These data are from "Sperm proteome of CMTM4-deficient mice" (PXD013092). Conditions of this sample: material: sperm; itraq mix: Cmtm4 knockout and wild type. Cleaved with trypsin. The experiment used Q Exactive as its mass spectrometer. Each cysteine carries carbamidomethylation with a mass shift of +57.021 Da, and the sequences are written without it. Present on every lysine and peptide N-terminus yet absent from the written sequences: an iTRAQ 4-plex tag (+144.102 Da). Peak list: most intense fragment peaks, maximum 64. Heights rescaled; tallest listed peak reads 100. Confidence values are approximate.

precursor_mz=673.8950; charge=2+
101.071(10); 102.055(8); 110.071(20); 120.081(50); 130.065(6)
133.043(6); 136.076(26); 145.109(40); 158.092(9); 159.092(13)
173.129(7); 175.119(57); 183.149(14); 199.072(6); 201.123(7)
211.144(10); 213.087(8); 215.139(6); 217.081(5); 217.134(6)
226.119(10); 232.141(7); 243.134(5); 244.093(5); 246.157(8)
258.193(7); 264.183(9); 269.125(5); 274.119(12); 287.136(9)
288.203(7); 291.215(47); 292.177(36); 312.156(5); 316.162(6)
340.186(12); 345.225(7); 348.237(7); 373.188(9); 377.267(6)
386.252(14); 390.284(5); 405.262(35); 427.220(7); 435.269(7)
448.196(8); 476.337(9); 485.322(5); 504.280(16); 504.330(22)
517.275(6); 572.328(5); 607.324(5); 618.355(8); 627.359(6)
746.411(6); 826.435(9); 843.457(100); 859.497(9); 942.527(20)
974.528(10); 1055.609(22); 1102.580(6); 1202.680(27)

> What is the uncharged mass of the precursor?
The value is 1345.775 Da, the product of (m/z − 1.00728) and 2.

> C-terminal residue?
R = arginine.

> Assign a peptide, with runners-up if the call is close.
1) FLVPIESIER [99%]

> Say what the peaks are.
ion	m/z
imm. E	102.055
imm. F	120.081
tag ion	145.109
y1-NH3	158.092
internal SI-CO	173.129
y1	175.119
internal PI-CO	183.149
internal ES-H2O	199.072
internal SI	201.123
internal PI	211.144
internal IE-CO	215.139
internal ES	217.081
internal IE	243.134
a1	264.183
y2-NH3	287.136
b1	292.177
internal PIE	340.186
a2	377.267
b2	405.262
internal PIES	427.220
a3	476.337
y4	504.280
b3	504.330
y6	746.411
y7-NH3	826.435
y7	843.457
y8	942.527
y9	1055.609

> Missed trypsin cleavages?
No missed cleavages.

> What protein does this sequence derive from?
Endonuclease G, mitochondrial (Endog, O08600), residues 260 to 269.

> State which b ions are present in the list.
b1, b2 and b3.